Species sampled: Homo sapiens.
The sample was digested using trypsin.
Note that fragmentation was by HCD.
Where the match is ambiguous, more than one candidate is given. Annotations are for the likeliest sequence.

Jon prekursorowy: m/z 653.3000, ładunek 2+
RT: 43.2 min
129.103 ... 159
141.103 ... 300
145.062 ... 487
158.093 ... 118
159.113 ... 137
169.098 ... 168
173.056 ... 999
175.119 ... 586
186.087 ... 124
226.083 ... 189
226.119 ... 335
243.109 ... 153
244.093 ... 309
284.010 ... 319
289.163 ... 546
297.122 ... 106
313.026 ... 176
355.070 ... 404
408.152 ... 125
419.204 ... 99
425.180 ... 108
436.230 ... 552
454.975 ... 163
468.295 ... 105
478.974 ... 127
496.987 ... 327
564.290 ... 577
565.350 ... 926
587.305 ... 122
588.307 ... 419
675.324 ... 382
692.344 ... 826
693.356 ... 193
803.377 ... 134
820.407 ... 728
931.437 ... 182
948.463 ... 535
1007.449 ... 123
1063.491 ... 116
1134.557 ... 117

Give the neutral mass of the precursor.
M = (m/z − 1.00728) × 2 = 1304.585 Da.

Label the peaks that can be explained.
175.119,y1 +R
289.163,y2 +N
436.230,y3 +F
564.290,y4 +Q
692.344,y5 +Q
820.407,y6 +Q
948.463,y7 +Q
173.056,b1 +[Carbamyl]-E
244.093,b2 +A
158.093,y1-NH3
419.204,y3-NH3
675.324,y5-NH3
803.377,y6-NH3
931.437,y7-NH3
226.083,b2-H2O
145.062,a1
186.087,internal AN
243.109,internal NQ

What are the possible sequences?
[Carbamyl]-EANQQQQFNR (0.99)

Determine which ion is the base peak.
m/z 173.056 is identified as b1, representing the first residue (E), charge 1+.